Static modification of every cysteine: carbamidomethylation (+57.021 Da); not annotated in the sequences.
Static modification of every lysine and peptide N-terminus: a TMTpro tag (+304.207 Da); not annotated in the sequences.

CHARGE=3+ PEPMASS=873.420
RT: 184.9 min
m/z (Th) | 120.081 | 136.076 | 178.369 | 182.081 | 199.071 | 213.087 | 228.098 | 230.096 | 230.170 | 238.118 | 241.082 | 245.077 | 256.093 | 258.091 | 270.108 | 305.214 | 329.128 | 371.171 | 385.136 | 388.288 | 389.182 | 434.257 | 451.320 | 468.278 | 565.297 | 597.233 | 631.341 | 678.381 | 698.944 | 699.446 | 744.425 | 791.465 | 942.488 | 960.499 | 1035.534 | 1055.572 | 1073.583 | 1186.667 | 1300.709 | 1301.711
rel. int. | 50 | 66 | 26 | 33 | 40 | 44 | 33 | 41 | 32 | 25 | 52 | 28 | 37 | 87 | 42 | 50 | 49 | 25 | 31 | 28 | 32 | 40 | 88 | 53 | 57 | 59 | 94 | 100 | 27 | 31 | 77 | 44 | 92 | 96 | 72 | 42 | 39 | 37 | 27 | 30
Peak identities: y_1 at 182.081, y_5 at 597.233, b_1 at 468.278, b_2 at 631.341, b_3 at 744.425, b_5 at 960.499, b_6 at 1073.583, b_7 at 1186.667, b_8 at 1300.709, b_5-18 at 942.488, b_6-18 at 1055.572, internal-PDG at 270.108, internal-PCA at 329.128, immonium F at 120.081, immonium Y at 136.076, cleaved tag at 305.214, b_8+i at 1301.711
Candidates: {"YYLESILNPDGFAAYPCASY": "probable, 90%"}
PTMs: only the fixed ones
Formula: C116[13C]7H173N23[15N]2O36S
Theoretical neutral mass: 2617.2371 Da
Bonds covered: 9 of 19
Source protein: Inactive pancreatic lipase-related protein 1 (Pnliprp1, Q5BKQ4)

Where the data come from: Sample organism: Mus musculus. Mouse pancreas tissue from a KRAS G12D PanIN model was analysed to study the role of BCKDK and BCKDH complex loss in pancreatic neoplasia. Phosphopeptides were enriched and quantified with TMT 16-plex labelling. The sample: material: pancreas tissue; extract: phosphopeptide enrichment (Fe-NTA). The protease here was trypsin. For these measurements the instrument was Orbitrap Fusion Lumos and fragmentation was done by HCD.